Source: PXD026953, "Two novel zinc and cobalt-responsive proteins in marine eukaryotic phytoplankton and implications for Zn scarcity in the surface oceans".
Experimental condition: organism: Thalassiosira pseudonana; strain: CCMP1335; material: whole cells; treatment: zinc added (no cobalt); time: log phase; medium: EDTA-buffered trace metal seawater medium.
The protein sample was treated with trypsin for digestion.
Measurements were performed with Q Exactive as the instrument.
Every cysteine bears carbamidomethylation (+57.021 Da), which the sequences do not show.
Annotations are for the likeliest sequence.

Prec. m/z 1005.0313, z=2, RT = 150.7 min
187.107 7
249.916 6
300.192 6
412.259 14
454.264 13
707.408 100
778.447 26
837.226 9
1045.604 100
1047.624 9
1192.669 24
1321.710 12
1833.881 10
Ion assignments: 187.11 [b2], 300.19 [b3], 412.26 [y4], 454.26 [b5-18], 707.41 [y7], 778.45 [y8], 1045.60 [y11], 1192.67 [y12], 1321.71 [y13]
Proposed peptides:
  SVLTASEEFPGLAPPTPAPK (confidence 90%)
Formula: C92H145N21O29
Calculated mass: 2008.0517 Da
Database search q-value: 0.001
Source protein: Peptidase M16 N-terminal domain-containing protein (THAPSDRAFT_23111, B8C5T0)
Residues: 19-38
Cleavage: one end was not made by the enzyme